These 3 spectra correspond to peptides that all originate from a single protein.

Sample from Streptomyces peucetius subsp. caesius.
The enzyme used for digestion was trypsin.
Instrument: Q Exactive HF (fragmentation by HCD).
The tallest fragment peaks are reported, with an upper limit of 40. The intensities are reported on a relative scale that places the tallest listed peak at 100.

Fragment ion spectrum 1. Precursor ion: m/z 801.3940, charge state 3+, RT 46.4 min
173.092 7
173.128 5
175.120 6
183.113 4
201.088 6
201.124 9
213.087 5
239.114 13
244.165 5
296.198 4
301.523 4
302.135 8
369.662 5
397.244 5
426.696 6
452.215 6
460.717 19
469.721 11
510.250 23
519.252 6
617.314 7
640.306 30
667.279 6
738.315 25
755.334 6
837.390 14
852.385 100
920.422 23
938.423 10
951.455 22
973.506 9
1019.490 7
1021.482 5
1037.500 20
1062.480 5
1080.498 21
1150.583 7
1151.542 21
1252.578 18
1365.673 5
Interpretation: THAADGNAVTVLTAEVPDSTGYGR
Certainty: near certain, 99%
Fragment assignments:
173.092  internal-TA
173.128  internal-VT-CO
175.120  y1
183.113  internal-VT-H2O
201.088  internal-AE
201.124  internal-VT
213.087  internal-PD
239.114  b2
302.135  internal-TAE
369.662  b8^2
426.696  y8^2
460.717  b10-H2O^2
469.721  b10^2
510.250  b11-H2O^2
519.252  b11^2
617.314  b13-H2O^2
640.306  y6
667.279  b7
738.315  b8
755.334  y7
837.390  b9
852.385  y8
920.422  b10-H2O
938.423  b10
951.455  y9
1019.490  b11-H2O
1037.500  b11
1062.480  y10-H2O
1080.498  y10
1150.583  b12
1151.542  y11
1252.578  y12
1365.673  y13

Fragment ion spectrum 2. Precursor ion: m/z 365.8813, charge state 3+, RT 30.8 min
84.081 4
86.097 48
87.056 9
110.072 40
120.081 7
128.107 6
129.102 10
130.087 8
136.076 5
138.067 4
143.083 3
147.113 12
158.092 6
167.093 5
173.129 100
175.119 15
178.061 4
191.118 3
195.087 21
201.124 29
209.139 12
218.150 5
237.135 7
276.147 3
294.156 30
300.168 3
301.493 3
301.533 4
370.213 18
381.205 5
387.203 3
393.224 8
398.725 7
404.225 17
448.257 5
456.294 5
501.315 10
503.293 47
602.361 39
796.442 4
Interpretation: SLVGHVVSAAR
Certainty: near certain, 99%
Fragment assignments:
86.097  imm L/I
110.072  imm H
143.083  internal-AA
158.092  y1-NH3
167.093  internal-GH-CO
173.129  a2
175.119  y1
195.087  internal-GH
201.124  b2
209.139  internal-HV-CO
237.135  internal-HV
294.156  internal-VGH
300.168  y3-NH3
370.213  y7^2
387.203  y4-NH3
393.224  internal-VGHV
398.725  y8^2
404.225  y4
448.257  y9^2
503.293  y5
602.361  y6
796.442  y8

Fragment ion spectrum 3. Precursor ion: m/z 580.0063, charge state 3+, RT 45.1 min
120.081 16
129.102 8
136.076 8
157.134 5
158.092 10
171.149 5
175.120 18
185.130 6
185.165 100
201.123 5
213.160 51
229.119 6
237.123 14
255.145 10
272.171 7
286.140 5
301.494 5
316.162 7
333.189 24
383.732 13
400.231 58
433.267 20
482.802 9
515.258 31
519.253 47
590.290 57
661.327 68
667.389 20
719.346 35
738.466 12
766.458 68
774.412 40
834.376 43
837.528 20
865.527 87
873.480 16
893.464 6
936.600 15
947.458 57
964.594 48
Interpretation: SAIRPAAVVVLAAGEGTR
Certainty: near certain, 99%
Fragment assignments:
157.134  internal-AI-CO
158.092  y1-NH3
175.120  y1
185.130  internal-AI
185.165  internal-VL-CO
213.160  internal-VL
316.162  y3-NH3
333.189  y3
383.732  b8^2
433.267  b9^2
482.802  b10^2
519.253  y5
590.290  y6
661.327  y7
667.389  b7
738.466  a8
766.458  b8
774.412  y8
837.528  a9
865.527  b9
873.480  y9
936.600  a10
964.594  b10

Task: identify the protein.
Bifunctional protein GlmU (glmU, A0ABY6I6D9).

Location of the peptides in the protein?
SAIRPAAVVVLAAGEGTR (2-19), SLVGHVVSAAR (35-45), THAADGNAVTVLTAEVPDSTGYGR (125-148).

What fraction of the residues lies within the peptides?
Coverage 11% (53/482 residues).